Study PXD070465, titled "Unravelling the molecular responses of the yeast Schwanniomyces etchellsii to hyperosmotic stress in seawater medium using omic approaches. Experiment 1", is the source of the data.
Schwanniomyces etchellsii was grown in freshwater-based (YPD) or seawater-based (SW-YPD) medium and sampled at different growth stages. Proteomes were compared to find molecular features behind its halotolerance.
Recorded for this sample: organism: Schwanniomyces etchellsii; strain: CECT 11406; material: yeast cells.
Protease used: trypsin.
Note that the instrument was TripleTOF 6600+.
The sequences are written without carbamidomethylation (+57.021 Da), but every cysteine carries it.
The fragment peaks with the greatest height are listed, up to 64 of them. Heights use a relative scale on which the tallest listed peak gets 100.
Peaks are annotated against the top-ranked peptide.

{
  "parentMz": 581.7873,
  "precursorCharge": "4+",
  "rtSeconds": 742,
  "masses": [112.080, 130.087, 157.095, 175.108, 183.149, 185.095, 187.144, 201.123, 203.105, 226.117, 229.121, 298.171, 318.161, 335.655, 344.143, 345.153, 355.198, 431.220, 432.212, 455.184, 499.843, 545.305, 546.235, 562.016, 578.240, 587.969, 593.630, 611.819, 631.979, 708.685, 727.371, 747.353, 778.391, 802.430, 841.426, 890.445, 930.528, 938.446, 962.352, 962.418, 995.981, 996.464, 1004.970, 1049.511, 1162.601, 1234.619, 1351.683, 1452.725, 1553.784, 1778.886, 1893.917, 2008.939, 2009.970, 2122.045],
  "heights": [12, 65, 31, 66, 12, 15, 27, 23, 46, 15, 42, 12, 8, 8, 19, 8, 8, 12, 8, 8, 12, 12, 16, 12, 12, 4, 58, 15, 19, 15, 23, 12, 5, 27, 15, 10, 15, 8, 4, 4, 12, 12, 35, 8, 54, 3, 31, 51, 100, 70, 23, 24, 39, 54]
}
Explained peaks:
432.212,y3 +QER
545.305,y4 +L
802.430,y6 +EK
930.528,y7 +K
611.819,y9^2+ +YE
1351.683,y10 +E
1452.725,y11 +T
1553.784,y12 +T
841.426,y13^2+ +Q
1778.886,y14 +P
593.630,y14^3+
1893.917,y15 +D
631.979,y15^3+
2008.939,y16 +D
1004.970,y16^2+
2122.045,y17 +I
203.105,b2 +TT
431.220,b4 +ID
546.235,b5 +D
995.981,y16-H2O^2+
996.464,y16-NH3^2+
185.095,b2-H2O
298.171,b3-H2O
938.446,b16-NH3^2+
175.108,a2
226.117,internal PQ
344.143,internal IDD
Leading candidate: TTIDDPQTTEYEKEKLQER (very strong)
PTMs: none | Elemental formula: C98H158N26O39 | Precursor error: +0.9 ppm | Intensity explained: 63% | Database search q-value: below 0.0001 | Measured neutral mass: 2323.120 Da | Order taken from the database: Y11-E12, E14-K15, Q17-R19